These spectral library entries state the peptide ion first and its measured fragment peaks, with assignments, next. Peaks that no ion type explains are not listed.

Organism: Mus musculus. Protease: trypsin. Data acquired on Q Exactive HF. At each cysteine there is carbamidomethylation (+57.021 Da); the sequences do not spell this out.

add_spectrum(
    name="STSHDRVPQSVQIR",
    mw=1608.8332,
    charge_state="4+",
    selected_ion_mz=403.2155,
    mass=np.array([783.371, 602.362, 548.262, 539.256, 515.333, 504.746, 440.716, 416.261, 399.235, 398.251, 392.190, 336.834, 288.203, 189.087, 175.119, 171.076, 161.092, 158.092, 110.072, 101.071]),
    h=np.array([14, 7, 31, 30, 9, 51, 7, 100, 32, 14, 17, 5, 67, 15, 89, 11, 15, 15, 11, 14]),
    ion=["b7", "y5", "b10++", "b10-H2O++", "y4", "b9++", "b8++", "y3", "y3-NH3", "y3-H2O", "b7++", "b9+++", "y2", "b2", "y1", "b2-H2O", "a2", "y1-NH3", "imm H", "imm Q"]
)
Reliability: confident

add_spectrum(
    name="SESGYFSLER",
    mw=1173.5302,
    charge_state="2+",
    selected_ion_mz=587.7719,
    mass=np.array([958.463, 871.427, 814.410, 651.345, 504.278, 217.082, 201.123, 189.087, 175.119, 136.076, 120.081, 102.055]),
    h=np.array([100, 26, 9, 54, 16, 43, 13, 74, 39, 47, 13, 11]),
    ion=["y8", "y7", "y6", "y5", "y4", "b2", "int(SL)", "a2", "y1", "imm Y", "imm F", "imm E"]
)
Reliability: confident